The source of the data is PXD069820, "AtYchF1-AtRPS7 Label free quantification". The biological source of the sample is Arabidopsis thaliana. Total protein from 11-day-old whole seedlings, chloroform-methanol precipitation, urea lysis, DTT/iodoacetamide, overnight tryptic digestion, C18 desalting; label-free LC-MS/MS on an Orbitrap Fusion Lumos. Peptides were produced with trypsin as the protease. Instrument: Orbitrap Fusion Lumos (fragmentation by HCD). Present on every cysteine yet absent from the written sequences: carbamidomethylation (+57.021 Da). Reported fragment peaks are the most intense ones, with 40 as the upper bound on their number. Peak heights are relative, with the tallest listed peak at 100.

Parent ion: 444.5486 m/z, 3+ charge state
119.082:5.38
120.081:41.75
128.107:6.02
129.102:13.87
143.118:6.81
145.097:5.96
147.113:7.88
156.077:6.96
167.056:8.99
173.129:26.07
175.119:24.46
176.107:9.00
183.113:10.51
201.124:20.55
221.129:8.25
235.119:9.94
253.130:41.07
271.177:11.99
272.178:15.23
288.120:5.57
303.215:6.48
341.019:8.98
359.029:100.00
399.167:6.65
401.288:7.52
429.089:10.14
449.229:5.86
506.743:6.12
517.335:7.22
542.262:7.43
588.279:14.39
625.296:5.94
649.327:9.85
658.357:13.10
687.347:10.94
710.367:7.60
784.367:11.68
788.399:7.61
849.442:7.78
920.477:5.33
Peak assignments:
mz,ion
120.081,Imm-F
129.102,y1-18
147.113,y1
221.129,a2
449.229,y7^2
506.743,y8^2
542.262,y9^2
784.367,y6
Best candidate: FTADLSDKFCK
Assignment confidence: 99%
Mods: only the fixed ones | Precursor error: +0.9 ppm | Intensity explained: 19% | Cleavages seen: 5 of 10 | Precursor neutral mass: 1330.624 Da | Residues whose order the peaks leave open: F1-T2, S6-C10